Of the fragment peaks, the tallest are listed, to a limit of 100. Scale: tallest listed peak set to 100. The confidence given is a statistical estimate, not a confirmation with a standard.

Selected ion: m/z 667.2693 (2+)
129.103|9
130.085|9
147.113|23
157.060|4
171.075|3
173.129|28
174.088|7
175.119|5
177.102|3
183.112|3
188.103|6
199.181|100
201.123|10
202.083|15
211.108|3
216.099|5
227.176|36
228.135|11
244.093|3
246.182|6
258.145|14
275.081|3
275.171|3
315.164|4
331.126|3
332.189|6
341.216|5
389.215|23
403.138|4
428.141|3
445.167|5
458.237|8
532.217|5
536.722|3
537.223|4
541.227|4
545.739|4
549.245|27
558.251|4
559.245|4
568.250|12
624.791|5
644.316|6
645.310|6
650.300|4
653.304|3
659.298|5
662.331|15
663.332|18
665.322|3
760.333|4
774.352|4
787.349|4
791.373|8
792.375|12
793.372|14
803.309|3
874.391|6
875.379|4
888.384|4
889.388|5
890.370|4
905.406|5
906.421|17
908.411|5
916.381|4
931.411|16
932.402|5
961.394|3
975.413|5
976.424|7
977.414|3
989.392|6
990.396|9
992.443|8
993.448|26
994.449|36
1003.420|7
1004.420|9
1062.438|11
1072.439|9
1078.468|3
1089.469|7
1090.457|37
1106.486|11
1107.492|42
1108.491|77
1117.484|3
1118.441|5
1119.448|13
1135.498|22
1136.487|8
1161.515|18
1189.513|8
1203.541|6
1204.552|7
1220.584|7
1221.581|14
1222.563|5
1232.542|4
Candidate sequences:
  NTEDDDWGPER (fairly confident, 90%)
Chemical formula: C54H76N16O24 | Calculated mass: 1332.5218 Da | Mass error: +1.7 ppm | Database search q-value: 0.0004 | Taxon: Bos taurus | Neutral mass: 1332.524 Da | Stretches of unproven order: N1-T2, G8-E10
Labelled peaks:
175.12: y1
458.24: y4
644.32: y5
989.39: y8
1118.44: y9
216.10: b2
188.10: a2
Likely also present: ILNSNELC[+57.0215]GGQK, 2+, precursor 666.83. Ions: y1 147.11, b2 227.18, y2 275.17, y4 389.22, y5 549.25, y6 662.33, y7 791.37, y9 992.44, y10 1106.49

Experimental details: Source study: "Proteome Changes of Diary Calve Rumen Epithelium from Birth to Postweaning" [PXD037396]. The sample was sourced from Bos taurus. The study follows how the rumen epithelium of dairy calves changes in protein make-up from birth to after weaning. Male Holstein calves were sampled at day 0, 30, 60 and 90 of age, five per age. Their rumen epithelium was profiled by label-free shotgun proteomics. The sample: strain: Holstein; material: rumen epithelium. The proteins underwent trypsin digestion. Spectra were acquired by HCD fragmentation; the instrument was Q Exactive HF.